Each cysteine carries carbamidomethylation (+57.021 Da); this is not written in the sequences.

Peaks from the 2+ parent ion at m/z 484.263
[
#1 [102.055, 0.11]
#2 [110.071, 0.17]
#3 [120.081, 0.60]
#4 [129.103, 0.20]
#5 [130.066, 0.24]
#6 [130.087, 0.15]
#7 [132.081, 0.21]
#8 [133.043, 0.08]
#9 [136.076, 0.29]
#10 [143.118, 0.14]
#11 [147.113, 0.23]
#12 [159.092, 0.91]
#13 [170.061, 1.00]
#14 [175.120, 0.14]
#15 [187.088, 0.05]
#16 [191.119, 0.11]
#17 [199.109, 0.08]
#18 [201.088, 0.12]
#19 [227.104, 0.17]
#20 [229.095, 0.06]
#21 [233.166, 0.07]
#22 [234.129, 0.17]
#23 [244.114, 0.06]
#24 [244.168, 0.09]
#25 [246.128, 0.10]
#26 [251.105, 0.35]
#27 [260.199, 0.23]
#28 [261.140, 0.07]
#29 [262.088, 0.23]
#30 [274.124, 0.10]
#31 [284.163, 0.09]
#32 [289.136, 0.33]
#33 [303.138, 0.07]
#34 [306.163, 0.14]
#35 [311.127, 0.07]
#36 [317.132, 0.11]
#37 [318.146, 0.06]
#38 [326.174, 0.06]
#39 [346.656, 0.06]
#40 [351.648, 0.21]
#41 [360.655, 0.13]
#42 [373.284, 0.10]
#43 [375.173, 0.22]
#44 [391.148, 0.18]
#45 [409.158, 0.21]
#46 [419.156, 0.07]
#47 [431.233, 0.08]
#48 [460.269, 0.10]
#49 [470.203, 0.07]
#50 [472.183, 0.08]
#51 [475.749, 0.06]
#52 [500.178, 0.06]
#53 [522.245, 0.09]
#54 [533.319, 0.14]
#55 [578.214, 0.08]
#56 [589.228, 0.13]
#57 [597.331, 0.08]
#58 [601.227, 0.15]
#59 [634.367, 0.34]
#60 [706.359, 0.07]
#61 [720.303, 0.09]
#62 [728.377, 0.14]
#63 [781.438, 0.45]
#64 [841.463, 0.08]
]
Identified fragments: y1 (147.113); y2 (260.199); y3 (373.284); y4 (533.319); y5 (634.367); y6 (781.438); y1-H2O (129.103); y1-NH3 (130.087); a2 (306.163); parent-NH3^2 (475.749); internal TCI (375.173); internal FTC-H2O (391.148); internal FTC (409.158); internal FTCI (522.245); imm F (120.081); imm C(cam) (133.043); imm W (159.092)
Matches: {"WFTCILK": "fairly confident, 90%"}
Theoretical neutral mass: 966.4997 Da
Share of listed intensity explained: 40%
Bonds covered: 6 of 6
Species: Zalophus californianus
Precursor neutral mass: 966.511 Da

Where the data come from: Sample from Zalophus californianus. Experimental condition: material: plasma, undepleted. The peptides come from proteins digested with trypsin. Acquisition instrument: Orbitrap Fusion Lumos.